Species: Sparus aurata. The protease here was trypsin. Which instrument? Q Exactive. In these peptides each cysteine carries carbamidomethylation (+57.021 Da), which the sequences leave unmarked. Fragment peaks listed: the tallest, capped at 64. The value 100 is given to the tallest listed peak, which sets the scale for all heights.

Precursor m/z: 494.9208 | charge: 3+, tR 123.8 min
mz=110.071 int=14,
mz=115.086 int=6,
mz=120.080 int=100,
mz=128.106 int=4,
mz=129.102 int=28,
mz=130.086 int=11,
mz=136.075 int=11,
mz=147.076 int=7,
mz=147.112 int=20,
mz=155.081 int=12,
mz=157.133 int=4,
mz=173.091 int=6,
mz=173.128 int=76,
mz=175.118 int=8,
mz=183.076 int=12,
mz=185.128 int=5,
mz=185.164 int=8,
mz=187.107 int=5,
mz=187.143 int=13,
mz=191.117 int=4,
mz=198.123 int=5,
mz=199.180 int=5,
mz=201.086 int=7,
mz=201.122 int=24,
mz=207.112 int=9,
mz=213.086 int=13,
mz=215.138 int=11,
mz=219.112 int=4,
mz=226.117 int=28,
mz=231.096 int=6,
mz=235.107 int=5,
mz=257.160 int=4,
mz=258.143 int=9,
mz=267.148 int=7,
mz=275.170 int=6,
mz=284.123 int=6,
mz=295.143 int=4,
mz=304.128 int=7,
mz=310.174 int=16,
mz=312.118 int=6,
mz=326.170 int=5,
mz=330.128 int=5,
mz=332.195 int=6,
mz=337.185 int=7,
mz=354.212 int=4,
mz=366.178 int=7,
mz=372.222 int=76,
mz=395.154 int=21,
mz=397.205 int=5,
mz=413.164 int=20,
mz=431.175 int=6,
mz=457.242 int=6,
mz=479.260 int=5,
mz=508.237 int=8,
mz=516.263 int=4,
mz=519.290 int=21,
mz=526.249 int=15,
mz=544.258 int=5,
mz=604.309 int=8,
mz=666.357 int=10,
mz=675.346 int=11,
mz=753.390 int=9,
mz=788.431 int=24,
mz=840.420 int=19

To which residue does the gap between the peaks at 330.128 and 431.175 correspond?
They sit 101.047 apart, and that matches threonine (T) (residue mass 101.048).

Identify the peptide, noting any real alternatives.
EAETLVSSFFPQK (very strong)

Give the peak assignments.
147.112 = y1+ | 275.170 = y2+ | 372.222 = y3+ | 519.290 = y4+ | 666.357 = y5+ | 753.390 = y6+ | 840.420 = y7+ | 201.086 = b2+ | 330.128 = b3+ | 431.175 = b4+ | 544.258 = b5+ | 129.102 = y1-H2O+ | 130.086 = y1-NH3+ | 257.160 = y2-H2O+ | 258.143 = y2-NH3+ | 354.212 = y3-H2O+ | 183.076 = b2-H2O+ | 312.118 = b3-H2O+ | 413.164 = b4-H2O+ | 526.249 = b5-H2O+ | 173.091 = a2+ | 516.263 = a5+ | 187.107 = internal-VS | 187.143 = internal-TL-CO | 198.123 = internal-PQ-CO | 207.112 = internal-SF-CO | 213.086 = internal-ET-H2O | 215.138 = internal-TL | 226.117 = internal-PQ | 231.096 = internal-ET | 235.107 = internal-SF | 267.148 = internal-FF-CO | 295.143 = internal-FF | 120.080 = imm(F)

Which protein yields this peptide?
Proteasome activator complex subunit 1 (PSME1, A0A671VJV3), residues 48 to 60.